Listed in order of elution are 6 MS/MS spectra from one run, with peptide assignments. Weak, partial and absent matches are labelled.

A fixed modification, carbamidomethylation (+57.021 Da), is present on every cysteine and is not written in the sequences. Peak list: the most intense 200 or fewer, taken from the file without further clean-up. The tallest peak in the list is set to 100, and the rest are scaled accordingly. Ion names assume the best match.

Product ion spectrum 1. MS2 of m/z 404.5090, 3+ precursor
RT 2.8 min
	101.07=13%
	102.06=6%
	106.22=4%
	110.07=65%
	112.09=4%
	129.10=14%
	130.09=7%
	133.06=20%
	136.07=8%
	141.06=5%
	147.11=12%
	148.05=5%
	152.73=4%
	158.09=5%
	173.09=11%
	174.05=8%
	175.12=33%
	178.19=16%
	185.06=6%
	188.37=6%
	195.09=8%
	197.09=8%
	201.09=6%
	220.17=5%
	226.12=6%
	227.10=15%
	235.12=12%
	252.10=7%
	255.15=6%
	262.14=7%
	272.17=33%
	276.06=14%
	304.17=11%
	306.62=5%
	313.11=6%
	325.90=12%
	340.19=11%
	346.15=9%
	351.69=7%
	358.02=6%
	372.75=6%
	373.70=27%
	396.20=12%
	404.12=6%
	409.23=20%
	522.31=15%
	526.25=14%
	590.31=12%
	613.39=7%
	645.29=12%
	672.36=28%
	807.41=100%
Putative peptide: unassigned

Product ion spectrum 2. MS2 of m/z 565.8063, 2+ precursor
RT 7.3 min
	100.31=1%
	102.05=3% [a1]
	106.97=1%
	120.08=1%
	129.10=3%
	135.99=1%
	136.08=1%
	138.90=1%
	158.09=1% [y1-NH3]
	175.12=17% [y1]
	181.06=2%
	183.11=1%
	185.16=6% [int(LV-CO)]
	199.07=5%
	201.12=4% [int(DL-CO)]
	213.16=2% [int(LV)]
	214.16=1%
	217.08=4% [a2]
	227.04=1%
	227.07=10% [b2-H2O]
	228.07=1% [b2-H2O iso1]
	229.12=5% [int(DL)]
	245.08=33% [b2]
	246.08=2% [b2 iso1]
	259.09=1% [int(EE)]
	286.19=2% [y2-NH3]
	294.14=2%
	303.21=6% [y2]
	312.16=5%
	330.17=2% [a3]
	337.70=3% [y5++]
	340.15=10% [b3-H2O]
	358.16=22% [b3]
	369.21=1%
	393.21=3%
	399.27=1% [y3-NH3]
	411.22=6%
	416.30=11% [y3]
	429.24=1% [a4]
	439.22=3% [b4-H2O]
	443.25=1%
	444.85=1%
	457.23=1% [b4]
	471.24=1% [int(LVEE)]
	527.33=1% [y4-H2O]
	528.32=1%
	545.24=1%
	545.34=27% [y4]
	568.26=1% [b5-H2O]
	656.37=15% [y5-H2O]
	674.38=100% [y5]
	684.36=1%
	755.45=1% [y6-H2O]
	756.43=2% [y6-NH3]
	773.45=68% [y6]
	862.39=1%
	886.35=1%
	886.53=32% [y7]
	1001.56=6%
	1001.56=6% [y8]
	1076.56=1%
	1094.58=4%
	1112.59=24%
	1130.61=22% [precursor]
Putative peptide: EDLVEEIKR - 99%
Calculated mass: 1129.5979 Da | Precursor mass error: +0.1 ppm

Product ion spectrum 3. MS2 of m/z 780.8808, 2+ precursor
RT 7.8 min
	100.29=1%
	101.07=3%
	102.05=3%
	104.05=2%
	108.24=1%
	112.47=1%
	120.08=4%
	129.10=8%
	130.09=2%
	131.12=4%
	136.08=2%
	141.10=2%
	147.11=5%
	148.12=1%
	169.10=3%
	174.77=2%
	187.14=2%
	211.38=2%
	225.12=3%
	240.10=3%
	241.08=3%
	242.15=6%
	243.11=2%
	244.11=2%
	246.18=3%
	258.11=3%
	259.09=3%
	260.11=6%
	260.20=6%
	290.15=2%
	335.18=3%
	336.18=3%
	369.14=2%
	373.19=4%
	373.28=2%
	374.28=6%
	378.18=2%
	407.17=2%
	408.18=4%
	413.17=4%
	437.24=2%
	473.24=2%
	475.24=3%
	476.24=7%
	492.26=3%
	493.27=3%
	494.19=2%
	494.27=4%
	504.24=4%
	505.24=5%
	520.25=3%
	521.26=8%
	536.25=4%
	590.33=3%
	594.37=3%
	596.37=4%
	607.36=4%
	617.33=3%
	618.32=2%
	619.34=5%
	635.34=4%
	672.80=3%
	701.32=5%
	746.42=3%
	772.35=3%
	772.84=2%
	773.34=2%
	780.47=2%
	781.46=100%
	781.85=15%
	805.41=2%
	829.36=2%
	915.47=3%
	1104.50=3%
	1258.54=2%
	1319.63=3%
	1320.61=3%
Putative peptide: not identified

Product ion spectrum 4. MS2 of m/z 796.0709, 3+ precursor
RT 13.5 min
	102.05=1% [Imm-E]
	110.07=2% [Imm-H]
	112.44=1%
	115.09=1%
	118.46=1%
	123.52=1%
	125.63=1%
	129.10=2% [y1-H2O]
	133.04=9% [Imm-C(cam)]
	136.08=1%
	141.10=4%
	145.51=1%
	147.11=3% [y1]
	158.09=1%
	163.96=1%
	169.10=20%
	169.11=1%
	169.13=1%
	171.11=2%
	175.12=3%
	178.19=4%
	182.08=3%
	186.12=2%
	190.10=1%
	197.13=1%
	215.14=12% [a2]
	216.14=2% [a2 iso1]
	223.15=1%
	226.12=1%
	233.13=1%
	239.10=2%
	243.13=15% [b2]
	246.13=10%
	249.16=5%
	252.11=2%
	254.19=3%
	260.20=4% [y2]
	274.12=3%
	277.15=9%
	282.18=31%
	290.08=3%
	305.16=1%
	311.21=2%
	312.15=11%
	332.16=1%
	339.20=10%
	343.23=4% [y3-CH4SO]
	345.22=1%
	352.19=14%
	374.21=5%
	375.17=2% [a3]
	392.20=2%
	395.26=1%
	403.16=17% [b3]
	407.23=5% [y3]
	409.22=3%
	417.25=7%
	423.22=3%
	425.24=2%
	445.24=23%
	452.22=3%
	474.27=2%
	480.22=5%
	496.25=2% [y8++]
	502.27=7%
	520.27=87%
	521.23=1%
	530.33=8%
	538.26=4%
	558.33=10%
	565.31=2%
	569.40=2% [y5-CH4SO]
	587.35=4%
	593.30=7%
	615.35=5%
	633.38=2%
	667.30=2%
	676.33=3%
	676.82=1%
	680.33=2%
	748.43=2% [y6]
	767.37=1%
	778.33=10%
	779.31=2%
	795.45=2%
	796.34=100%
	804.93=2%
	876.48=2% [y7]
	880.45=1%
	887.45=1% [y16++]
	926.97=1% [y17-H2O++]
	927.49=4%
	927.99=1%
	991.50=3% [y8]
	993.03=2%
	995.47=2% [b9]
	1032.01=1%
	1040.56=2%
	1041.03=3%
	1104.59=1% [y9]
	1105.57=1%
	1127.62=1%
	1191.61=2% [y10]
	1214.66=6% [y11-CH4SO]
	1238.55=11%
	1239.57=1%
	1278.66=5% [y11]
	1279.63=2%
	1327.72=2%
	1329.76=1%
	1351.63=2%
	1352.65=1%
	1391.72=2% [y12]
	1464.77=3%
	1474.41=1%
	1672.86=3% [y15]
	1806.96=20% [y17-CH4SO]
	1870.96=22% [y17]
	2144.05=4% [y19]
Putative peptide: IECLPTSGHLSSLDQDLLM(+15.99)LK - 99%
Calculated mass: 2385.1920 Da | Precursor mass error: -0.5 ppm

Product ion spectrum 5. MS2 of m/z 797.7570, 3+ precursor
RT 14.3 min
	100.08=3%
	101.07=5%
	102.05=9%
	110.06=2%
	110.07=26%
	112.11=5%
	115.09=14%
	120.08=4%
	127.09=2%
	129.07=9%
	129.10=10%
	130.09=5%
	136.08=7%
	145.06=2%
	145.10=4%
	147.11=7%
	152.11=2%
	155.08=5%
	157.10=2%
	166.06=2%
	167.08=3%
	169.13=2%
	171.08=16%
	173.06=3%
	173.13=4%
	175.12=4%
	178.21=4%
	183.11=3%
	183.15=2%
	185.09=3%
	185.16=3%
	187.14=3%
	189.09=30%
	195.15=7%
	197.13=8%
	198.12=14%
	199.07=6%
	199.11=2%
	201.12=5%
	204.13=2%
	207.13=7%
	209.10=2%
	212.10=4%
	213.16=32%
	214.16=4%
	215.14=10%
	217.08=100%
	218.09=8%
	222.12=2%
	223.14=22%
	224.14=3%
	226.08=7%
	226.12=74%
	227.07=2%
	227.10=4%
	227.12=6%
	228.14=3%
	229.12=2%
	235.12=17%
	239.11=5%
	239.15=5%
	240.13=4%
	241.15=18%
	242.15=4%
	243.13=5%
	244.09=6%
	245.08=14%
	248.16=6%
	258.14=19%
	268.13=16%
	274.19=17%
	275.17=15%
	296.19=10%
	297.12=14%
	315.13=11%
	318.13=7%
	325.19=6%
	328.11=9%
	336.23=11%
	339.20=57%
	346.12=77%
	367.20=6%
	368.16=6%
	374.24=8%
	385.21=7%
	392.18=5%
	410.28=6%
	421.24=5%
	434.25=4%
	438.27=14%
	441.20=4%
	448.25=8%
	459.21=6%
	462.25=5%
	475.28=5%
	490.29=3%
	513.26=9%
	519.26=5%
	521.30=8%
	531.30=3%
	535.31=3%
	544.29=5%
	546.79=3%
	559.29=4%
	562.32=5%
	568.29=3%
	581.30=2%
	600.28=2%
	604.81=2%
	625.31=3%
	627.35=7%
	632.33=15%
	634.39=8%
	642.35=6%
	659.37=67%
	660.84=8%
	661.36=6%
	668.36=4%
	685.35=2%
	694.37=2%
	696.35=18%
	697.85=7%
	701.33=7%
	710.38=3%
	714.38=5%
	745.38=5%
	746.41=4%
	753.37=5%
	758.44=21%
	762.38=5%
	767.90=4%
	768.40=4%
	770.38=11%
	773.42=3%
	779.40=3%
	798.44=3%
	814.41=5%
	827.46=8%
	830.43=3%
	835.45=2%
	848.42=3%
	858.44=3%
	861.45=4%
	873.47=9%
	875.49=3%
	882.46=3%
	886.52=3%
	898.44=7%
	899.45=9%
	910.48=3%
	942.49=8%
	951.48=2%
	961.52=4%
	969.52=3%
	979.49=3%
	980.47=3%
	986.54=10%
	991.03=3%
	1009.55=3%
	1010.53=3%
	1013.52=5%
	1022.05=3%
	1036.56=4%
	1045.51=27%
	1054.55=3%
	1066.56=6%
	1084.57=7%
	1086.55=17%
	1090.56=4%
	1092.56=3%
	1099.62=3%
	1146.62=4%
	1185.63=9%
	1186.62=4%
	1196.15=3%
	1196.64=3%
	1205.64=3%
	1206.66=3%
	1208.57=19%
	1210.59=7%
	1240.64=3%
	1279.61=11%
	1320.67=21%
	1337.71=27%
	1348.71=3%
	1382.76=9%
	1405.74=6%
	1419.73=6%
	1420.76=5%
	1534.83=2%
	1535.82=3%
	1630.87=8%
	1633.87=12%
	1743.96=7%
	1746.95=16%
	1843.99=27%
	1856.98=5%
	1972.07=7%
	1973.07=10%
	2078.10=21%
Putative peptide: unassigned

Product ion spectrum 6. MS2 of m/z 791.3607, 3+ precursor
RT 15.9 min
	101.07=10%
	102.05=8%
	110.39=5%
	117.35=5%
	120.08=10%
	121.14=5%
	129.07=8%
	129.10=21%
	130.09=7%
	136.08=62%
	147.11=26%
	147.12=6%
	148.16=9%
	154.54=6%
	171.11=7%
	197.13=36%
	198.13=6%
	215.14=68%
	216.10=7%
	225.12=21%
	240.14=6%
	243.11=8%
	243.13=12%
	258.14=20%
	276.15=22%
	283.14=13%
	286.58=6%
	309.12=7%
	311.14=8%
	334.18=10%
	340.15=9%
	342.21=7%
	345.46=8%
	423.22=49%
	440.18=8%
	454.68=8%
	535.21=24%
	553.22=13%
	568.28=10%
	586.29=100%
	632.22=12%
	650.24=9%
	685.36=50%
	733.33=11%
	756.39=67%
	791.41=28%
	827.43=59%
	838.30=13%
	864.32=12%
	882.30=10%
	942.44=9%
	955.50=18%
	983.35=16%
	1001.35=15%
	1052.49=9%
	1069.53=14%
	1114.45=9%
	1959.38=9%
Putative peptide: unassigned

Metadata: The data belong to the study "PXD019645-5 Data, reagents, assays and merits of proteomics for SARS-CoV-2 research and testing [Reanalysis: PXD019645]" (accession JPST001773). Proteins were subjected to digestion with trypsin. Measured on Orbitrap Fusion Lumos.